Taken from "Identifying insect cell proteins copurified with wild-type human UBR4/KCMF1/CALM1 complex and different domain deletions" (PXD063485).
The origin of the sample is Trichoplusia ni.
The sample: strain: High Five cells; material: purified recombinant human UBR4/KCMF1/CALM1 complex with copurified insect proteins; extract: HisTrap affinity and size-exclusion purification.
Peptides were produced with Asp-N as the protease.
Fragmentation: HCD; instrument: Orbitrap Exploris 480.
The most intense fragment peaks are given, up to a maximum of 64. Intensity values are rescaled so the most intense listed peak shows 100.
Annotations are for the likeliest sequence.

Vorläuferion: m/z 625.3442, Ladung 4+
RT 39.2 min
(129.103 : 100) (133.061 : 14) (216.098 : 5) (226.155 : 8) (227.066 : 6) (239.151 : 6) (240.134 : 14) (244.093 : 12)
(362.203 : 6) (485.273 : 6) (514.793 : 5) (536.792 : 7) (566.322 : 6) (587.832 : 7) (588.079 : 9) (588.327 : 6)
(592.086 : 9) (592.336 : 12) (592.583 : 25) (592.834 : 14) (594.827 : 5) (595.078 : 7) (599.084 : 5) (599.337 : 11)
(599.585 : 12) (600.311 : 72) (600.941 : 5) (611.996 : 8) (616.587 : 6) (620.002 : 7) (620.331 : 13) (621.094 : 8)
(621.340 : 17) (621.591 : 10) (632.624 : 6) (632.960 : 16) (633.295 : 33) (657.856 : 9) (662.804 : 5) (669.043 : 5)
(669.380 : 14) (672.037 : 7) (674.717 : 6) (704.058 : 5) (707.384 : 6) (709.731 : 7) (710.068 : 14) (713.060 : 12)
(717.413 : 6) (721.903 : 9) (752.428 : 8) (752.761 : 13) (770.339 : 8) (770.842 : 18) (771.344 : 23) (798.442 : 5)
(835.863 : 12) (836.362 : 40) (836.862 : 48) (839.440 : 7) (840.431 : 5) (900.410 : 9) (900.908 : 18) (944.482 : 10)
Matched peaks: parent-17^4 M+1 (621.340); b10^2 (592.834); y18^3 M+1 (710.068); y19^3 M+1 (752.761); b18^3 (713.060); b2 (244.093); y8 (944.482); parent-17^4 M+2 (621.591); y12^2 (721.903); y11^2 (657.856); parent-17^4 (621.094); y19^3 (752.428); y9^2 (536.792); y17^3 (672.037); y18^3 (709.731); y3 (362.203); b2-17 (227.066); b17^3 (674.717); b4 (485.273); a2 (216.098); b20^3 (798.442)
Top candidate: DQKLDKTNIKIEKPDRVDQKS, probability 99%
Calculated monoisotopic mass: 2497.3500 Da; Share of listed intensity explained: 23%; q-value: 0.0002; Source protein: Uncharacterized protein LOC113496134 (LOC113496134, A0A7E5VRY9); Taxon: Trichoplusia ni